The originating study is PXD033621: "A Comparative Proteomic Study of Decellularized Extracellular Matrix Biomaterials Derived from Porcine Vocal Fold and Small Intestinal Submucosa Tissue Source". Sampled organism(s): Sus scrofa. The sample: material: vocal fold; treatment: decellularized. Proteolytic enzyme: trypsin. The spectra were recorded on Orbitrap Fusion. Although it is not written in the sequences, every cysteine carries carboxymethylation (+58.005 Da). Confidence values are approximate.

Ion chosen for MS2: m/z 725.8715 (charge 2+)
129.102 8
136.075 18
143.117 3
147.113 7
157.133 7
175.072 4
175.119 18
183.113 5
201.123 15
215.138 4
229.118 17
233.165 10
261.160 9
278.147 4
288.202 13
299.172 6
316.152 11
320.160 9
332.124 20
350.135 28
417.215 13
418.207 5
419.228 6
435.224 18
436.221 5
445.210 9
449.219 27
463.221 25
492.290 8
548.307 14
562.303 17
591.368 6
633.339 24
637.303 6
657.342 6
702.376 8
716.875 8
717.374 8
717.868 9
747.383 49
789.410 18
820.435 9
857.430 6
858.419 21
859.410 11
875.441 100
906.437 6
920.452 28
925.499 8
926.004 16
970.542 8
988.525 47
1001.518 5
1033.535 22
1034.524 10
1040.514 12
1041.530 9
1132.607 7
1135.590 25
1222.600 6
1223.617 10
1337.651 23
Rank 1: IN[+0.9840]SFIQNAICLR
Confidence: secure, 99%
Molecular formula: C63H103N17O20S | Mass error: -0.1 ppm | Intensity explained: 61% | Cleavages seen: 11 of 11 | Precursor neutral mass: 1449.728 Da | Stretches of unproven order: none
Fragment matches:
y(1) +R 175.119
y(2) +L 288.202
y(3) +C 449.219
y(4) +I 562.303
y(5) +A 633.339
y(6) +N 747.383
y(7) +Q 875.441
y(8) +I 988.525
y(9) +F 1135.590
y(11) +N[+0.9840]S 1337.651
b(2) +IN[+0.9840] 229.118
b(3) +S 316.152
b(4) +F 463.221
y(7)-NH3 858.419
b(4)-H2O 445.210
a(2) 201.123
a(4) 435.224
parent-H2O^2 716.875
int(FI-CO) 233.165
int(FI) 261.160
int(NAI) 299.172
int(N[+0.9840]SF-H2O) 332.124
int(N[+0.9840]SF) 350.135
parent-H2O^2+i 717.374